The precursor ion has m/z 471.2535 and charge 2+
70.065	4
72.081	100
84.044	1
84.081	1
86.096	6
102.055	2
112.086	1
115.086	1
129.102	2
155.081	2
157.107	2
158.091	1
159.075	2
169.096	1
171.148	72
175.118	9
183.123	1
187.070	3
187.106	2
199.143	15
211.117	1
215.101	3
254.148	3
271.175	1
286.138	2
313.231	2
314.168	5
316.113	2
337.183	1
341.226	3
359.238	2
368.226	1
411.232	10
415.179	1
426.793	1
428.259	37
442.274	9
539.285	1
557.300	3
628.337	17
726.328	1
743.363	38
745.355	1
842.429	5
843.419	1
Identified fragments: 175.118 (y1), 428.259 (y4), 557.300 (y5), 628.337 (y6), 743.363 (y7), 842.429 (y8), 199.143 (b2), 314.168 (b3), 157.107 (y1-H2O), 158.091 (y1-NH3), 411.232 (y4-NH3), 539.285 (y5-H2O), 171.148 (a2), 155.081 (int(PG)), 159.075 (int(DA-CO)), 187.070 (int(DA)), 187.106 (int(VD-CO)), 215.101 (int(VD)), 254.148 (int(PGV)), 286.138 (int(VDA)), 316.113 (int(DAE)), 415.179 (int(VDAE)), 70.065 (imm P), 72.081 (imm V), 84.044 (imm E-H2O), 102.055 (imm E), 112.086 (imm R-NH3)
ID: VVDAEPGVR
Estimated confidence: 99%
Other contenders: none found
Modified residues: none; Calculated mass: 940.4978 Da; Share of listed intensity explained: 90%; Precursor neutral mass: 940.492 Da; Order not shown by the fragments: P6-V8

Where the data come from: Sample from Nitrospira moscoviensis. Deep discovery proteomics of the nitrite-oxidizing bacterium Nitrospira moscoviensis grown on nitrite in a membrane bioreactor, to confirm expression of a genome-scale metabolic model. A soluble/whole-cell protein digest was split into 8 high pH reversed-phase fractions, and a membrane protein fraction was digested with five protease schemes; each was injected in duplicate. Sample details: run type: fraction series; strain: M-1; genome: NZ_CP011801.1; material: cells; medium: NOB mineral salts medium with nitrite; setting: membrane bioreactor, steady state; extract: soluble protein fraction, high pH reversed-phase fractionated; fraction: high pH fraction 1. Peptides were produced with trypsin as the protease. Recorded on Q Exactive.